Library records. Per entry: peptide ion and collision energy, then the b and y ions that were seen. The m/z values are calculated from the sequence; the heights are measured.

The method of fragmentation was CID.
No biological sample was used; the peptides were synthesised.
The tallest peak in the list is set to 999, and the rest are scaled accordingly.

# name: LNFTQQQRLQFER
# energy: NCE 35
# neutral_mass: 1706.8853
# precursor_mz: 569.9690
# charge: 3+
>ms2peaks
[228.134,110] b2
[375.203,40] b3
[424.741,80] y6^2
[451.230,30] y3
[476.250,20] b4
[488.770,100] y7^2
[508.767,20] b8^2
[552.799,150] y8^2
[579.289,20] y4
[604.309,10] b5
[616.828,220] y9^2
[629.339,20] b10^2
[667.352,370] y10^2
[692.373,20] y5
[732.367,80] b6
[740.886,999] y11^2
[767.394,10] b12^2
[797.908,190] y12^2
$$$$

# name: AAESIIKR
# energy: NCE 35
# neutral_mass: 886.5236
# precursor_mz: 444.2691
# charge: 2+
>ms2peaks
[143.081,210] b2
[175.119,270] y1
[265.195,20] y4^2
[272.124,130] b3
[303.214,260] y2
[308.711,320] y5^2
[357.213,20] b7^2
[359.156,100] b4
[373.232,779] y6^2
[408.751,799] y7^2
[416.298,889] y3
[472.240,70] b5
[529.382,380] y4
[585.324,50] b6
[616.414,999] y5
[713.419,20] b7
[745.457,529] y6
[816.494,30] y7
$$$$

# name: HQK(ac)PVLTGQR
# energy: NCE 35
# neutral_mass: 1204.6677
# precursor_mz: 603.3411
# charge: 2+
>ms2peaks
[266.125,160] b2
[316.679,10] b5^2
[360.199,50] y3
[385.730,50] y7^2
[436.230,180] b3
[461.247,90] y4
[470.782,30] y8^2
[534.812,240] y9^2
[574.331,100] y5
[632.352,40] b5
[673.399,20] y6
[745.436,60] b6
[770.452,999] y7
[846.483,20] b7
[903.505,10] b8
[940.557,619] y8
[1031.563,30] b9
[1068.616,90] y9
$$$$

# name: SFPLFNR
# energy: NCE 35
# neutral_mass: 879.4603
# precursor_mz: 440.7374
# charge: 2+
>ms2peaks
[235.108,150] b2
[323.687,999] y5^2
[549.314,20] y4
[646.367,460] y5
$$$$